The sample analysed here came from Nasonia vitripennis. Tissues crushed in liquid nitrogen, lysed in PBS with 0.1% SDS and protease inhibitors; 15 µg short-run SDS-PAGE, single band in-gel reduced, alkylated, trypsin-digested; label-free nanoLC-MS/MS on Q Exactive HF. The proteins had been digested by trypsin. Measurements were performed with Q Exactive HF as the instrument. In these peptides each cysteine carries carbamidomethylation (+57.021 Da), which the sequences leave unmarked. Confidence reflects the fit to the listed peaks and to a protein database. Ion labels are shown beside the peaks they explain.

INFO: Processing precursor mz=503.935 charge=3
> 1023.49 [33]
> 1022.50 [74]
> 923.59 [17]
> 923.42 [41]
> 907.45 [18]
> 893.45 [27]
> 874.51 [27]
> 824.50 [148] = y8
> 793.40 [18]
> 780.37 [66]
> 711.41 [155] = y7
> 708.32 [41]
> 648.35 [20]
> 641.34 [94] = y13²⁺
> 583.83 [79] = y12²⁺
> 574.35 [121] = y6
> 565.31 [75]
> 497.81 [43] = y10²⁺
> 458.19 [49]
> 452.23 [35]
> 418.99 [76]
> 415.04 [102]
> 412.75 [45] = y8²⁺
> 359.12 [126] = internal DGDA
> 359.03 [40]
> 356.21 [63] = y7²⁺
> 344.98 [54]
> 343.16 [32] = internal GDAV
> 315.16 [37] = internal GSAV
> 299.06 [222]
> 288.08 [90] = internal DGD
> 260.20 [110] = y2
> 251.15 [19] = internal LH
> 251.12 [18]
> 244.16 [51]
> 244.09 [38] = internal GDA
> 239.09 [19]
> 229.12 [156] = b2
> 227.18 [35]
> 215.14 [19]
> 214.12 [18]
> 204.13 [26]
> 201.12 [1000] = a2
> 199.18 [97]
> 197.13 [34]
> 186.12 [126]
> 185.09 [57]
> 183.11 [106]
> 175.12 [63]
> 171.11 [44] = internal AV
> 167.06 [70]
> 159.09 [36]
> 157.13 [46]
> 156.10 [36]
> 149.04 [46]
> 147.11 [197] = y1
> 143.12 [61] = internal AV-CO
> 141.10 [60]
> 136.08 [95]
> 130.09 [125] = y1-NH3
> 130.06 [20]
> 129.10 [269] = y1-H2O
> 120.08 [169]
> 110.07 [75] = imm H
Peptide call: DLDGDAVLHGSAVLK 0.99
Formula: C65H108N18O23
Theoretical neutral mass: 1508.7835 Da
Source protein: Uncharacterized protein (A0A7M7G6R3)
Position in protein: 126-140
Order not fixed by the main ion series: D1-L2, G4-D5, A6-V7, G10-V13